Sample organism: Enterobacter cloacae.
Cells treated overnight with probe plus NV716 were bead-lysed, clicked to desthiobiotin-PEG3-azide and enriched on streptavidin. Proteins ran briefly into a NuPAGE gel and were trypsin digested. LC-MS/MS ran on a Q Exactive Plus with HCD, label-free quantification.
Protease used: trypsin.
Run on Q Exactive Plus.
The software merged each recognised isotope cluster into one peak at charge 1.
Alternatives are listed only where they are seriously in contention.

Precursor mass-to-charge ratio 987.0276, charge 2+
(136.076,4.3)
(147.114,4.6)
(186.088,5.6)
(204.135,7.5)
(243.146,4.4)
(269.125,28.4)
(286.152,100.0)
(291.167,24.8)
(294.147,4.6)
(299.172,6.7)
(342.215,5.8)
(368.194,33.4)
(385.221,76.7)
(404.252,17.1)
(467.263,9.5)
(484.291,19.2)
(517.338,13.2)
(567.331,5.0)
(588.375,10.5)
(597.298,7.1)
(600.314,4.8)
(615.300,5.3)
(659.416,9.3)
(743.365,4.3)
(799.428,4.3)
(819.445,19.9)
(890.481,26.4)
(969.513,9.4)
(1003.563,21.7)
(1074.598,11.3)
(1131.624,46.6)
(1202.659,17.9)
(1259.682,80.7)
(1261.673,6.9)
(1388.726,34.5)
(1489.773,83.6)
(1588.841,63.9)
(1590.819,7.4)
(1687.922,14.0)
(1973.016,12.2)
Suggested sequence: NK(carb)VVTEGAGALAC(cam)AALLSGK
Assignment confidence: 90%
Molecular formula: C83H145N25O28S | Theoretical neutral mass: 1972.0412 Da | Matched intensity: 90% | Backbone bonds with an ion: 18 of 19 | Precursor neutral mass: 1972.041 Da | Order taken from the database: N1-K2
Labelled peaks:
(136.076,4.3) ?
(147.114,4.6) y1
(186.088,5.6) GAG internal
(204.135,7.5) y2
(243.146,4.4) ?
(269.125,28.4) b2-NH3
(286.152,100.0) b2
(291.167,24.8) y3
(294.147,4.6) ?
(299.172,6.7) ?
(342.215,5.8) ?
(368.194,33.4) b3-NH3
(385.221,76.7) b3
(404.252,17.1) y4
(467.263,9.5) b4-NH3
(484.291,19.2) b4
(517.338,13.2) y5
(567.331,5.0) b5-H2O
(588.375,10.5) y6
(597.298,7.1) ?
(600.314,4.8) ?
(615.300,5.3) ?
(659.416,9.3) y7
(743.365,4.3) ?
(799.428,4.3) ?
(819.445,19.9) y8
(890.481,26.4) y9
(969.513,9.4) ?
(1003.563,21.7) y10
(1074.598,11.3) y11
(1131.624,46.6) y12
(1202.659,17.9) y13
(1259.682,80.7) y14
(1261.673,6.9) ?
(1388.726,34.5) y15
(1489.773,83.6) y16
(1588.841,63.9) y17
(1590.819,7.4) ?
(1687.922,14.0) y18
(1973.016,12.2) ?